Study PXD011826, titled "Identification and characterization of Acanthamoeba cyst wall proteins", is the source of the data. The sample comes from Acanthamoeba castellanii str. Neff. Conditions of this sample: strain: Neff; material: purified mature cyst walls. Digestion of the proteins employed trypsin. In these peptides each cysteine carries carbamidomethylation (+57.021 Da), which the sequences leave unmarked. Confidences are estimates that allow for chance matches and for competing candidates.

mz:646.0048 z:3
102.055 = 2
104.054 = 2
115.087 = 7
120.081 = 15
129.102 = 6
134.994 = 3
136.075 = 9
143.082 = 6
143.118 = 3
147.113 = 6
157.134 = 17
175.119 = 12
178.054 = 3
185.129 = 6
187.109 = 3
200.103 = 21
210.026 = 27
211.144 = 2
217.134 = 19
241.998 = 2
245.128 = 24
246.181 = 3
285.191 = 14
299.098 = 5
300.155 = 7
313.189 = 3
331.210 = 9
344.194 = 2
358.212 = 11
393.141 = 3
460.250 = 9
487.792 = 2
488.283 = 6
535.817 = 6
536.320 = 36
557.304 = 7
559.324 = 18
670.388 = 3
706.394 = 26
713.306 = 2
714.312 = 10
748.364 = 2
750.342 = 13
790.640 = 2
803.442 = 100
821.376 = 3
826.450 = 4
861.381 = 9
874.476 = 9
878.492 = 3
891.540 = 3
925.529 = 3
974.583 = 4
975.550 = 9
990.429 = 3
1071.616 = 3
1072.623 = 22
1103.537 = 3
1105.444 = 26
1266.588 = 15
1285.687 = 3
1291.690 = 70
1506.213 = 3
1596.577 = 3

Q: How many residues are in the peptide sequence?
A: Residues: 18.

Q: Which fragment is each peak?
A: 175.119 = y(1), 331.210 = y(3), 460.250 = y(4), 559.324 = y(5), 706.394 = y(6), 803.442 = y(7), 874.476 = y(8), 1103.537 = y(10), 1266.588 = y(11), 143.082 = b(2), 200.103 = b(3), 313.189 = b(4), 557.304 = b(6), 670.388 = b(7), 115.087 = a(2), 285.191 = a(4), 344.194 = int PFV, 358.212 = int LPF, 393.141 = int YND, 750.342 = int PFIYND, 102.055 = Imm-E, 120.081 = Imm-F, 136.075 = Imm-Y

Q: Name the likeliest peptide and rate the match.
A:
#1 AAGLPFIYNDAPFVEGVR (0.99)

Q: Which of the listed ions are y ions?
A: y1, y3, y4, y5, y6, y7, y8, y10 and y11.

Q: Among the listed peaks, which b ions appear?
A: b2, b3, b4, b6 and b7.

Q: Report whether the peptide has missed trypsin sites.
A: No.